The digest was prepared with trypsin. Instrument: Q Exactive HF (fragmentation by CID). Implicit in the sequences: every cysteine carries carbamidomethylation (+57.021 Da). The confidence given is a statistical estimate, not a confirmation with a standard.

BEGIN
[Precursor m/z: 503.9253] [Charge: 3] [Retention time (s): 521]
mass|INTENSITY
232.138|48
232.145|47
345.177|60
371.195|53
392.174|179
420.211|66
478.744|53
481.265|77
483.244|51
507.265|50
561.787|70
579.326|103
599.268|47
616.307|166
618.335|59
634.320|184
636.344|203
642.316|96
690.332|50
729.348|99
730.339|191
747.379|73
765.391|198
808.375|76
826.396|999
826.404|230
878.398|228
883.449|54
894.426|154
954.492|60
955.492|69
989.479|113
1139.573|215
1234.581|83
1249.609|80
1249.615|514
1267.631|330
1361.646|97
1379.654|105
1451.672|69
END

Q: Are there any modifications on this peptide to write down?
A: None.

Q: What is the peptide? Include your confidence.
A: LEQANKPSHLCGR
Probability correct: 0.99

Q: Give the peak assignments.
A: 232.14: y(2) | 392.17: y(3) | 642.32: y(5) | 729.35: y(6) | 826.40: y(7) | 954.49: y(8) | 1139.57: y(10) | 1267.63: y(11) | 634.32: y(11)^2+ | 371.20: b(3) | 808.38: y(7)-H2O | 561.79: y(10)-NH3^2+ | 1249.62: y(11)-H2O | 1379.65: y(12)-NH3 | 690.33: y(12)-NH3^2+ | 955.49: y(8) isotope